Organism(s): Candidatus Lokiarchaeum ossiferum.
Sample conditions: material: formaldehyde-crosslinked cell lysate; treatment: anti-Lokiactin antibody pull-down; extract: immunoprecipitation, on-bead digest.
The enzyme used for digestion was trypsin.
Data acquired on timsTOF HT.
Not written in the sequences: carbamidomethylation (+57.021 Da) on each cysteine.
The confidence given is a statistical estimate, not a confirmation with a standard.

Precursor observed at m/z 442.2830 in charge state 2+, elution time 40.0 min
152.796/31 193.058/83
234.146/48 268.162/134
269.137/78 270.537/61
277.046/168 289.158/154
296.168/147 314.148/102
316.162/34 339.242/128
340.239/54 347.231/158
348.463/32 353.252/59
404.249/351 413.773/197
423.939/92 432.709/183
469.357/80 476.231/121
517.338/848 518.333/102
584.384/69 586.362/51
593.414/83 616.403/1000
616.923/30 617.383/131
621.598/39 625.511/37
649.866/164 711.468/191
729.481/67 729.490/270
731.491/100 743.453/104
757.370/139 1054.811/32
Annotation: y2 +SK = 234.15, y3 +L = 347.23, y4 +G = 404.25, y5 +I = 517.34, y6 +V = 616.40, y7 +L = 729.49, y8++ +P = 413.77, b3 +GPL = 268.16, y7-H2O = 711.47
Best hit: GPLVIGLSK, 0.99
Elemental formula: C41H74N10O11 | Theoretical neutral mass: 882.5539 Da | Error: -2.7 ppm | Intensity explained: 54% | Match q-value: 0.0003 | Protein: Elongation factor 2 (NEF87_004973, A0ABY6HYS0) | Residues: 293-301 | Measured neutral mass: 882.551 Da | Residues whose order the peaks leave open: S8-K9